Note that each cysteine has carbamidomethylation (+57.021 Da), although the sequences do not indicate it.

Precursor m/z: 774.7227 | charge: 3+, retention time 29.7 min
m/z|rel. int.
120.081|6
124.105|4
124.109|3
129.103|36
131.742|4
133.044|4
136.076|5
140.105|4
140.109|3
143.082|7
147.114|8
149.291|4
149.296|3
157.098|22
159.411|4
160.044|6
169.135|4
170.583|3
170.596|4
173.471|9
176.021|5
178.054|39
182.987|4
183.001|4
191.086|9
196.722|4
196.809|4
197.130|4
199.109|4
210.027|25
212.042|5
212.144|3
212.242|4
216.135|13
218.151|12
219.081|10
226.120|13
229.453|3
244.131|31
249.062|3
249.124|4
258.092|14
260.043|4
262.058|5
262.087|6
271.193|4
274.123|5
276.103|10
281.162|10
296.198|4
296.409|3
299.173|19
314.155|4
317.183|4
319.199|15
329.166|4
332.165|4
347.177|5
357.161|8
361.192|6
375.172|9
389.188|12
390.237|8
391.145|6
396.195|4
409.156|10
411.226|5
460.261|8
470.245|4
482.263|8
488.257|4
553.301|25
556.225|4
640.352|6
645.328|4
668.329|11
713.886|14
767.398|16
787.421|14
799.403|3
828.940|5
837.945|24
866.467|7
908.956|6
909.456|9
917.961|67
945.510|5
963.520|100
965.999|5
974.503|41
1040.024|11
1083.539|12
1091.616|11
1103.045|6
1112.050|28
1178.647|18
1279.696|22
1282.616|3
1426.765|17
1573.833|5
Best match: VGSMLCTFFTSKPVVDYATAK
Confidence: 99%
Modifications: only the fixed ones
Molecular formula: C105H164N24O31S2
Precursor mass error: +1.2 ppm
Matched intensity: 80%
Cleavages seen: 20 of 20
Organism: Kuenenia stuttgartiensis
Order not shown by the fragments: none
Peaks accounted for: 147.114 y1; 218.151 y2; 319.199 y3; 390.237 y4; 553.301 y5; 668.329 y6; 767.398 y7; 866.467 y8; 963.520 y9; 482.263 y9²⁺; 1091.616 y10; 1178.647 y11; 1279.696 y12; 640.352 y12²⁺; 1426.765 y13; 713.886 y13²⁺; 1573.833 y14; 787.421 y14²⁺; 837.945 y15²⁺; 917.961 y16²⁺; 974.503 y17²⁺; 1040.024 y18²⁺; 1083.539 y19²⁺; 1112.050 y20²⁺; 157.098 b2; 244.131 b3; 375.172 b4; 488.257 b5; 945.510 y9-H2O; 828.940 y15-H2O²⁺; 908.956 y16-H2O²⁺; 909.456 y16-NH3²⁺; 1103.045 y20-H2O²⁺; 226.120 b3-H2O; 357.161 b4-H2O; 470.245 b5-H2O; 129.103 a2; 216.135 a3; 347.177 a4; 460.261 a5; 169.135 internal PV-CO; 191.086 internal SM-CO; 197.130 internal PV; 219.081 internal SM; 249.124 internal TF; 258.092 internal GSM-H2O; 262.087 internal CT; 274.123 internal LC; 276.103 internal GSM; 296.198 internal PVV; 299.173 internal TSK-H2O; 314.155 internal SML-H2O; 317.183 internal TSK; 332.165 internal SML; 389.188 internal GSML; 391.145 internal CTF-H2O; 396.195 internal TFF; 409.156 internal CTF; 411.226 internal PVVD; 556.225 internal CTFF; 645.328 internal PVVDYA; 120.081 imm F; 133.044 imm C(cam); 136.076 imm Y

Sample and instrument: The analysed material came from Candidatus Kuenenia stuttgartensis. Digestion was done with trypsin. Instrument: Orbitrap Fusion, HCD.